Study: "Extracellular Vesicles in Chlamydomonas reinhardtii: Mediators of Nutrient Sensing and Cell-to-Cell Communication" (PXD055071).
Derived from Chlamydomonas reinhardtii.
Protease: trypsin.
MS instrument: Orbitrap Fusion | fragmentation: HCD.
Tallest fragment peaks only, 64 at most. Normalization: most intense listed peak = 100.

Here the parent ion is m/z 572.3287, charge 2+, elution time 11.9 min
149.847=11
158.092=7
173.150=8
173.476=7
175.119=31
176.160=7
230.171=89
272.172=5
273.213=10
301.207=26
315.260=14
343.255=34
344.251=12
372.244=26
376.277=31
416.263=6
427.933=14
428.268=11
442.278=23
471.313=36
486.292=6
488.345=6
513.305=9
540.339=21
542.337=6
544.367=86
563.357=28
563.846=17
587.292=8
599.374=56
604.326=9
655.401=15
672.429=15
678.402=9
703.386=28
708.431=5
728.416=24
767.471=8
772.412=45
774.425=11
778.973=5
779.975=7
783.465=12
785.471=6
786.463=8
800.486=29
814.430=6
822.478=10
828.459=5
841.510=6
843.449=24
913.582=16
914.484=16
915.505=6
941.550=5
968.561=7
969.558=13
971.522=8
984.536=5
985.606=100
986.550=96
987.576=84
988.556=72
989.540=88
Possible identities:
#1 [TMT6plex]-AAPAPAGGFR: 0.99
Chemical formula: C49[13C]4H83N14[15N]O13
Intensity explained: 22%
Cleavages seen: 6 of 9
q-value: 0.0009
Protein's organism: Chlamydomonas reinhardtii
Fragment ions:
- 158.09: y1-NH3
- 175.12: y1
- 230.17: whole tag
- 273.21: a1
- 301.21: b1
- 344.25: a2
- 372.24: b2
- 540.34: b4
- 587.29: y6-NH3
- 604.33: y6
- 708.43: b6
- 772.41: y8
- 822.48: b8
- 843.45: y9